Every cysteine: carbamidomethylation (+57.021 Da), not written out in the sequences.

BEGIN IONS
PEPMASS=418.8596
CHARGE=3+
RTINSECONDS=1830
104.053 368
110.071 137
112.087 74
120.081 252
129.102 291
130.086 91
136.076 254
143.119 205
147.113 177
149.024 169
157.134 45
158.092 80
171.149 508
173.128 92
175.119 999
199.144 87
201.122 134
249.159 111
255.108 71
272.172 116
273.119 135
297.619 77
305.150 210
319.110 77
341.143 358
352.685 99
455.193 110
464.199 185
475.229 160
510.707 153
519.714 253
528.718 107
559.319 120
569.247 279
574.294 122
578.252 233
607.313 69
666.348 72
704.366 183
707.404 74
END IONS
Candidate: VVESLDVGQDR + a calcium ion in place of two protons (+37.947 Da) (site open) - 0.90
Organism: Homo sapiens
Peaks accounted for: 112.087 = imm R-NH3; 158.092 = y1-NH3; 171.149 = a2; 173.128 = int(SL-CO); 175.119 = y1; 199.144 = b2; 201.122 = int(SL); 273.119 = y2-NH3; 455.193 = y8-H2O^2; 464.199 = y8^2; 475.229 = y4; 519.714 = y9-H2O^2; 528.718 = y9^2; 569.247 = y10-H2O^2; 574.294 = y5; 578.252 = y10^2

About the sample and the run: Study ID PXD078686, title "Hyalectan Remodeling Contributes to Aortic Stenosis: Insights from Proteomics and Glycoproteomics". The sample analysed here came from Homo sapiens. Sample details: material: aortic valve leaflet; extract: 4 M guanidine hydrochloride extract (core matrisome), deglycosylated. Proteolysis was carried out with trypsin. The measurements used Q Exactive HF as the mass spectrometer and HCD for fragmentation.